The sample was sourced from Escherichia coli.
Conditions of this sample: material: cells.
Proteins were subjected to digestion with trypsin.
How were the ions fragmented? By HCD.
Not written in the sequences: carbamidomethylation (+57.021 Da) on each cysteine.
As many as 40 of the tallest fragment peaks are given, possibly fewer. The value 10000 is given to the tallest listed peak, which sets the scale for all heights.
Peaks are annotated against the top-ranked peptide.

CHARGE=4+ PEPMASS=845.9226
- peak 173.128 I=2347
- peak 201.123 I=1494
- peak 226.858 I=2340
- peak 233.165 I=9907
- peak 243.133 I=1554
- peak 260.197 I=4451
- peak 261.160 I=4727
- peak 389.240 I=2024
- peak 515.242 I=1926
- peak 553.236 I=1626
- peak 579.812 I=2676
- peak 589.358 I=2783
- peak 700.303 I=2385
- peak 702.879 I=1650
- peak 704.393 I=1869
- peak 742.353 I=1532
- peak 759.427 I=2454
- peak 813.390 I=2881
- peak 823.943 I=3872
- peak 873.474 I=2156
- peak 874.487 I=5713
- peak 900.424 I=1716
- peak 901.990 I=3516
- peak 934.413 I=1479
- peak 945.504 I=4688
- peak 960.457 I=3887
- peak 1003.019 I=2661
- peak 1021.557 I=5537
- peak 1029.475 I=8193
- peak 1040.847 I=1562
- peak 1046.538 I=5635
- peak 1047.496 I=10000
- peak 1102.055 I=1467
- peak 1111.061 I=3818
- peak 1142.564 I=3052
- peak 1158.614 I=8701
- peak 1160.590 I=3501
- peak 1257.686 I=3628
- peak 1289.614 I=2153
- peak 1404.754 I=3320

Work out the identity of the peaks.
260.197 → y2+
389.240 → y3+
589.358 → y5+
874.487 → y8+
1021.557 → y9+
1158.614 → y10+
579.812 → y10++
1257.686 → y11+
1404.754 → y12+
702.879 → y12++
759.427 → y13++
823.943 → y14++
873.474 → y15++
901.990 → y16++
945.504 → y17++
1003.019 → y18++
1046.538 → y19++
1111.061 → y20++
1040.847 → y28+++
261.160 → b2+
742.353 → b6+
813.390 → b7+
960.457 → b8+
1047.496 → b9+
1289.614 → b11+
1102.055 → y20-H2O++
1029.475 → b9-H2O+
515.242 → b9-H2O++
1142.564 → b10-H2O+
233.165 → a2+
173.128 → int. SI-CO
201.123 → int. SI
243.133 → int. IE

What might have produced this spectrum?
IFETNHAFSIESDSGVELFVHFGIDTVELK
Chance of being right: 99%

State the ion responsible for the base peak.
Identity of m/z 1047.496: b9+ - the first 9 residues (IFETNHAFS), charge 1+.

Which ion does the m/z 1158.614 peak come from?
m/z 1158.614 is assigned as y10+, that is, the last 10 residues (HFGIDTVELK), charge 1+.